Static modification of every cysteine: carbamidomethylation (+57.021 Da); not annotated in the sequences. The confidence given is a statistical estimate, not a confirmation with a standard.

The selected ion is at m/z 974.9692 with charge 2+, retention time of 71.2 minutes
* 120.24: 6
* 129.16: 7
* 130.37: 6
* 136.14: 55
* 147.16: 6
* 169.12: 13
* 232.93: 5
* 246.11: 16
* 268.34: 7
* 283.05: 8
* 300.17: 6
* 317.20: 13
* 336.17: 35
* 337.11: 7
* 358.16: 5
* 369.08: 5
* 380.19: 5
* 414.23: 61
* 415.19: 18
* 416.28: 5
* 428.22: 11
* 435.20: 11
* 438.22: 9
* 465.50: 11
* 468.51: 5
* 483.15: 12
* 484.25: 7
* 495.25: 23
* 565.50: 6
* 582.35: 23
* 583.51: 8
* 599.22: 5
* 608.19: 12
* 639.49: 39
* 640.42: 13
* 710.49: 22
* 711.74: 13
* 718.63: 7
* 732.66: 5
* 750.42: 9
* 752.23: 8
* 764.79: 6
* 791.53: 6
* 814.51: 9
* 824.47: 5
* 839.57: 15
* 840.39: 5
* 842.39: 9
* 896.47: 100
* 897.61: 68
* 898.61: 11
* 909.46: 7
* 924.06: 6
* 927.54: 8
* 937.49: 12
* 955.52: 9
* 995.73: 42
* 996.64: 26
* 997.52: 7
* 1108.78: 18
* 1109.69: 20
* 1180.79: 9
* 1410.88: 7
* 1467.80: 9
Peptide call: GDYFGDDALVGEAGPAPAVK (prob. 0.99)
PTMs: none | Formula: C87H129N21O30 | Calculated mass: 1947.9214 Da | Error: +1.2 ppm | Explained intensity: 67% | Bond coverage: 13 of 19 | Observed mass: 1947.924 Da | Residues whose order the peaks leave open: G1-Y3, G5-A8, P15-A16
Fragment matches: y1 at 147.16, y2 at 246.11, y3 at 317.20, y4 at 414.23, y6 at 582.35, y7 at 639.49, y8 at 710.49, y9 at 839.57, y10 at 896.47, y11 at 995.73, y12 at 1108.78, b3 at 336.17, b4 at 483.15, y1-H2O at 129.16, y3-NH3 at 300.17, y6-NH3 at 565.50, b7-H2O at 752.23, y19-H2O++ or b9-NH3 at 937.49, Imm-F at 120.24, Imm-Y at 136.14, y4 isotope at 415.19, y6 isotope at 583.51, y7 isotope at 640.42, y9 isotope at 840.39, y10 isotope at 897.61, y11 isotope at 996.64

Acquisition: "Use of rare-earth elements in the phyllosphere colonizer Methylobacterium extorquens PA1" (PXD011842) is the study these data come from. Sampled organism(s): Methylorubrum extorquens PA1. Recorded for this sample: strain: PA1; material: bacterial cells; setting: in planta (Arabidopsis thaliana phyllosphere). The protease used was trypsin. Which instrument and fragmentation? Orbitrap Fusion and HCD. Low-resolution MS/MS; allow 0.5 m/z on fragment masses.